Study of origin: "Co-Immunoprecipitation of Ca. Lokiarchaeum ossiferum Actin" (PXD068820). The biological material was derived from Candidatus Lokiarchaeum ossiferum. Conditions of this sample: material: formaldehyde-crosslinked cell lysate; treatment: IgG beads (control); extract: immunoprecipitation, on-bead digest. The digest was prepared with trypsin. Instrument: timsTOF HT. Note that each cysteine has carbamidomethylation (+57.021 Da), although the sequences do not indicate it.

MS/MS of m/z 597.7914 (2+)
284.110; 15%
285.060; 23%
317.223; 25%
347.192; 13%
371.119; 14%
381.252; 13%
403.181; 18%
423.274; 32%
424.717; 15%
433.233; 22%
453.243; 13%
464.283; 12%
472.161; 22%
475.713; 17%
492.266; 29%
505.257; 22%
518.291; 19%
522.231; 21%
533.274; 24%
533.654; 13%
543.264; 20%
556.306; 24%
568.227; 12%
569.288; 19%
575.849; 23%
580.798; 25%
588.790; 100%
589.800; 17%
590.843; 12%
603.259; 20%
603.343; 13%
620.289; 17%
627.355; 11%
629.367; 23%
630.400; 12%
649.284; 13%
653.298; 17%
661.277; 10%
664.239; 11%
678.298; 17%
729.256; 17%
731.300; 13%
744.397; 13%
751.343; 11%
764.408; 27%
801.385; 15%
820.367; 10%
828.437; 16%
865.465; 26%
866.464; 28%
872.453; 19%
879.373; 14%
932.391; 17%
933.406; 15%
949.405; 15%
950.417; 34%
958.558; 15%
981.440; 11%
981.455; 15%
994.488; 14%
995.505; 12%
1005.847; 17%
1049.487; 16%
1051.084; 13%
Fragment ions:
317.223 → y3 +AVK
464.283 → y4 +F
627.355 → y5 +Y
764.408 → y6 +H
865.465 → y7 +T
433.233 → y7^2+
994.488 → y8 +E
533.274 → y9^2+ +A
568.227 → b5
731.300 → b6 +Y
949.405 → b8 +FA
424.717 → y7-NH3^2+
588.790 → parent-H2O^2+
866.464 → y7 isotope
Potential peptides:
1. EAETHYFAVK [0.99]
Elemental formula: C55H79N13O17
Precursor error: -2.9 ppm
Matched intensity: 29%
Bond coverage: 8 of 9
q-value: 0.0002
Protein: Chromosome partition protein Smc (NEF87_003143, A0ABY6HTL7)
Species: Candidatus Lokiarchaeum
Neutral mass: 1193.568 Da
Order taken from the database: V9-K10